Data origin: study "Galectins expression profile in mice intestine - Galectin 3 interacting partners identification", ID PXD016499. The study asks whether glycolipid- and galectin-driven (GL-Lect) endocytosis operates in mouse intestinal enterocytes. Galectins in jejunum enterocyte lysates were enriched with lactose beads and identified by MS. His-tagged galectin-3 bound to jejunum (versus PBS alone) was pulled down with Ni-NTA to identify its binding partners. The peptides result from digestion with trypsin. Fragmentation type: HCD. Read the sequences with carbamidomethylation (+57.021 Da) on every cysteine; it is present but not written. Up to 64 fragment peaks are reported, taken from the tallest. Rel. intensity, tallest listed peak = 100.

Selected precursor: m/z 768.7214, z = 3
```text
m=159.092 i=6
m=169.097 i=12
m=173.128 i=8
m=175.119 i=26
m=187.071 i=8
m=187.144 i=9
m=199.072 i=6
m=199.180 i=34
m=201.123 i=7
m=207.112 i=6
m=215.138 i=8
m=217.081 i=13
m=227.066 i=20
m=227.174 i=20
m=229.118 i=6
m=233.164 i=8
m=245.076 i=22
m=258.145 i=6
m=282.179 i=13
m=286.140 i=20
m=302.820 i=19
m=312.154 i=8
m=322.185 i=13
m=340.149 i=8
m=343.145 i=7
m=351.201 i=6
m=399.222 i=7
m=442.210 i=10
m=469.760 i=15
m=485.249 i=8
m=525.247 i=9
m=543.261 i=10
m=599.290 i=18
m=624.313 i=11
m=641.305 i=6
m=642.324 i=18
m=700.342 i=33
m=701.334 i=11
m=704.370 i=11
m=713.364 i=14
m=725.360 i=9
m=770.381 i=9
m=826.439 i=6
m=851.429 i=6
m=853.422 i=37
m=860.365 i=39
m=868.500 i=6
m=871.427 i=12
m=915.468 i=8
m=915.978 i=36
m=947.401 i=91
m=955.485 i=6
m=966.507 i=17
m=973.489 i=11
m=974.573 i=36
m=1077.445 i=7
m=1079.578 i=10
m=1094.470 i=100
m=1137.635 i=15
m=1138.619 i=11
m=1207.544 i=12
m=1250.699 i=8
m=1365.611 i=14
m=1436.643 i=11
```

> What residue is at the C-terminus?
Arginine, i.e. R.

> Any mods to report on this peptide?
No, none.

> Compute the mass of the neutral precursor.
The m/z less the proton mass (1.00728), all multiplied by 3, is 2303.142 Da.

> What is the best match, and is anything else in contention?
LLPALCTVAGTIFSCTNYFR
Certainty: firm, 99%

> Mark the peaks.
{"169.097": "PA internal", "173.128": "TV-CO internal", "175.119": "y1", "187.144": "TI-CO internal", "199.180": "a2", "201.123": "TV internal", "215.138": "TI internal", "227.174": "b2", "282.179": "LPA internal", "322.185": "y2", "442.210": "PALC internal", "485.249": "y3", "543.261": "PALCT internal", "599.290": "y4", "642.324": "PALCTV internal", "700.342": "y5", "860.365": "y6", "868.500": "b8", "947.401": "y7", "1077.445": "y8-NH3", "1079.578": "b11-H2O", "1094.470": "y8", "1207.544": "y9", "1365.611": "y11", "1436.643": "y12"}

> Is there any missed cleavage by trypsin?
None.